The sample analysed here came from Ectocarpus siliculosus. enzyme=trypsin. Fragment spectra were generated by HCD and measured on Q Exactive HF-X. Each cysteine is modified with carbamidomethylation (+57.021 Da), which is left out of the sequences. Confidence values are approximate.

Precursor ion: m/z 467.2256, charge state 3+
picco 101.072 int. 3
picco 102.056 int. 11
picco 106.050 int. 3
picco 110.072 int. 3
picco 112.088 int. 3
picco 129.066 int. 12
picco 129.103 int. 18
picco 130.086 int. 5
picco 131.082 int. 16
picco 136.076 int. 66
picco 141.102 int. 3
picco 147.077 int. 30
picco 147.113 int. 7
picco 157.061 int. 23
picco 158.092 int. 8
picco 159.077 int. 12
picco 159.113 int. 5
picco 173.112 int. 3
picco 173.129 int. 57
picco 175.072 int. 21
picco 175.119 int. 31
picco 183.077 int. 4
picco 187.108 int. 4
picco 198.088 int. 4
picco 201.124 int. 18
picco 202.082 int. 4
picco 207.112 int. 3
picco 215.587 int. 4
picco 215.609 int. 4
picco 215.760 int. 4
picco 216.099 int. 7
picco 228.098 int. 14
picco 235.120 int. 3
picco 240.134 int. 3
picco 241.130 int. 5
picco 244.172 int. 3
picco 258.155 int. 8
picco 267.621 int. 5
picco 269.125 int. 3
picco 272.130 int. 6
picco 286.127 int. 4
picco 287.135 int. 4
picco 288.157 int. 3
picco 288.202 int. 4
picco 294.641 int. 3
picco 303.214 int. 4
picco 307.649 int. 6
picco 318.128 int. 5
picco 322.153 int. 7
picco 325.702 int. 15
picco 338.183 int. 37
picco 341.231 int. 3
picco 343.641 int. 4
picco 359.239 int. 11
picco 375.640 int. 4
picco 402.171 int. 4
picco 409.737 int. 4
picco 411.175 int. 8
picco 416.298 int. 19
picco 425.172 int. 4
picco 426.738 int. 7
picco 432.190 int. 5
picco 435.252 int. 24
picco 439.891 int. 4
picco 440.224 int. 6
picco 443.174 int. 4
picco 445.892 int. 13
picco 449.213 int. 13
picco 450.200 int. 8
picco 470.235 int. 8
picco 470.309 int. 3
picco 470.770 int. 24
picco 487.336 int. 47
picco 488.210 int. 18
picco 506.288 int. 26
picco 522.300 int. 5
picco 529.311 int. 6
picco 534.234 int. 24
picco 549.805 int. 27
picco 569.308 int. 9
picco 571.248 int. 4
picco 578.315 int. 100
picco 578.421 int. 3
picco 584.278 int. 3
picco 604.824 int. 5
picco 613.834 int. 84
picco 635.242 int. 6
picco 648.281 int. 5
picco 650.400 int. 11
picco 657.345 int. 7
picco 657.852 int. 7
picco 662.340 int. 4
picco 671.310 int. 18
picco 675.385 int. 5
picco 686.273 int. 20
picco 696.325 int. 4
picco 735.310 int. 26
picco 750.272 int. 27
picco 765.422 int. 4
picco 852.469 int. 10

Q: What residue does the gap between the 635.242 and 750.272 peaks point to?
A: gap=115.030; residue=aspartate (D); residue mass=115.027

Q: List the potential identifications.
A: TRDDM[Oxidation]DYALRK
Probability: 99%

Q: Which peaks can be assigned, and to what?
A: {"Imm-R-NH3": 112.088, "y1-H2O": 129.103, "y1-NH3": 130.086, "Imm-Y": 136.076, "y1": 147.113, "b2-NH3": 241.130, "y4 2+": 244.172, "b2": 258.155, "y2": 303.214, "b5 2+": 318.128, "y5 2+": 325.702, "int ALR": 341.231, "b6 2+": 375.640, "y3": 416.298, "precursor-CH4SO 3+": 445.892, "y4-NH3": 470.309, "y4": 487.336, "b4": 488.210, "b5-CH4SO": 571.248, "b5": 635.242, "y5": 650.400, "b6-CH4SO": 686.273, "b6": 750.272, "y6": 765.422}
Another precursor seems to contribute: SLSNPDM[Oxidation]R (2+), giving y1 175.119, b2 201.124, b3 288.157, y2 322.153, y4 534.234, y5 648.281, y6 735.310